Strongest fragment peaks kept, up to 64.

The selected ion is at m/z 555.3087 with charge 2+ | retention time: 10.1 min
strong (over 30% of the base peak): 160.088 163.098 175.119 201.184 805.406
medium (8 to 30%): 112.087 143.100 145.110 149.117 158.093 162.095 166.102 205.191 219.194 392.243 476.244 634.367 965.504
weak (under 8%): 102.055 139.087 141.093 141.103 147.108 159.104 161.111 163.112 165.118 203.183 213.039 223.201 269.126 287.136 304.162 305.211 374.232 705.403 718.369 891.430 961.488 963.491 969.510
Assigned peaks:
- 175.119: y1
- 304.162: y2
- 476.244: y4
- 718.369: y6
- 392.243: b1
- 634.367: b3
- 705.403: b4
- 158.093: y1-NH3
- 287.136: y2-NH3
- 102.055: imm(E)
- 112.087: imm(R-NH3)
- 305.211: whole tag
Proposed peptides:
#1 (itraq8)-SLEATER (prob. 98%)
Mods: an iTRAQ 8-plex tag on the N-terminus; Chemical formula: C39[13C]7H80N13[15N]O17; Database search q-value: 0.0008; Order taken from the database: L2-E3

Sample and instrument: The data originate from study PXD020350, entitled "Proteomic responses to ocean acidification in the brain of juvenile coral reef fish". The sample under study is from Acanthochromis polyacanthus. The sample: material: whole brain; time: juvenile, 5 weeks old; extract: protein, tryptic peptides, SCX fractionated; mixed channels: control and elevated CO2 (short-term, long-term, inter-generational) for sensitive and tolerant parental phenotypes. Enzymatic digestion was performed using trypsin. Tandem mass spectra were obtained on Q Exactive HF.